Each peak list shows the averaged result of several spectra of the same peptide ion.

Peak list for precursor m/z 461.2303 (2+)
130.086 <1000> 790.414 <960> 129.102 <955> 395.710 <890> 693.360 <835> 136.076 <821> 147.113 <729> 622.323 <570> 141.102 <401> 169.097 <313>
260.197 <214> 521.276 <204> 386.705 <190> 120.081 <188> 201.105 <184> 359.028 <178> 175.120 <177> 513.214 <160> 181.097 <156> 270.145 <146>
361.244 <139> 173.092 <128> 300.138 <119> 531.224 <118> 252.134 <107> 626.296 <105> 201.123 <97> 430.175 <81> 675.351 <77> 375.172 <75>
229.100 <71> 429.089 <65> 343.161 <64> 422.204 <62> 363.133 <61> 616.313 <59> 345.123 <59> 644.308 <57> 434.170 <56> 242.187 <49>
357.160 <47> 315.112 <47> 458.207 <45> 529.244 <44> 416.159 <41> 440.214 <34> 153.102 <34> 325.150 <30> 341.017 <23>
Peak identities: 147.11: y1; 260.20: y2; 361.24: y3; 521.28: y4; 622.32: y5; 693.36: y6; 790.41: y7; 395.71: y7++; 229.10: b2; 300.14: b3; 129.10: y1-H2O; 130.09: y1-NH3; 242.19: y2-H2O; 252.13: y4-H2O++; 675.35: y6-H2O; 386.71: y7-H2O++; 201.11: a2; 141.10: internal-PA-CO; 169.10: internal-PA; 173.09: internal-AT; 270.15: internal-PAT; 345.12: internal-TC[Carbamidomethyl]T-H2O; 357.16: internal-C[Carbamidomethyl]TL-H2O; 363.13: internal-TC[Carbamidomethyl]T; 375.17: internal-C[Carbamidomethyl]TL; 430.18: internal-PATC[Carbamidomethyl]; 434.17: internal-ATC[Carbamidomethyl]T; 531.22: internal-PATC[Carbamidomethyl]T; 644.31: internal-PATC[Carbamidomethyl]TL
Interpretation: MPATC[Carbamidomethyl]TLK, probability 0.99
Calculated monoisotopic mass: 920.4460 Da; Explained intensity: 78%; Protein: Putative acetolactate synthase isozyme 2 large subunit (ilvG, P0DP89); Residues: 225-232; Taxon: Escherichia coli; Stretches of unproven order: none

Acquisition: Species of origin: Escherichia coli. The fragments were produced by HCD.